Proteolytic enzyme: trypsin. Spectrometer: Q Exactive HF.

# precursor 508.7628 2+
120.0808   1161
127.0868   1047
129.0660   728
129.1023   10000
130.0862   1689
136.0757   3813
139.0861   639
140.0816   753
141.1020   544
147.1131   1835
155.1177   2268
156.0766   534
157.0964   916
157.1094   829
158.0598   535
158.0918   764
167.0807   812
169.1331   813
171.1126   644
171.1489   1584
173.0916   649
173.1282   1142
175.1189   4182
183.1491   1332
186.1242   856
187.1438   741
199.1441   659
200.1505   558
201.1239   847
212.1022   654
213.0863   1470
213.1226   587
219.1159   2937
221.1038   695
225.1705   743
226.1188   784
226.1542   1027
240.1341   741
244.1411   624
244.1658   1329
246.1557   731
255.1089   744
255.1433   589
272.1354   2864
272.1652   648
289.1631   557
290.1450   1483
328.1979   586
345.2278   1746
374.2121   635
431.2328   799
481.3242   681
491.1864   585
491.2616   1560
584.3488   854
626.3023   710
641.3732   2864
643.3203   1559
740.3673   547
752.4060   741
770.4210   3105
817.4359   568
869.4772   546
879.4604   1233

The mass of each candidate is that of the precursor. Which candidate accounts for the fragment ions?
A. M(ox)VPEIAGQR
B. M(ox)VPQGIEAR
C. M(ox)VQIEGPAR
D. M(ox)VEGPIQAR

M(ox)VEGPIQAR, listed as D.

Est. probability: 0.99
Fragment assignments: {"y1": 175.1189, "y7": 770.4210, "a2": 219.1159, "y6": 641.3732, "b6": 643.3203, "y5": 584.3488, "y1-H2O": 157.1094, "y1-NH3": 158.0918, "y7-H2O": 752.4060, "y2": 246.1557, "y3": 374.2121, "y8": 869.4772}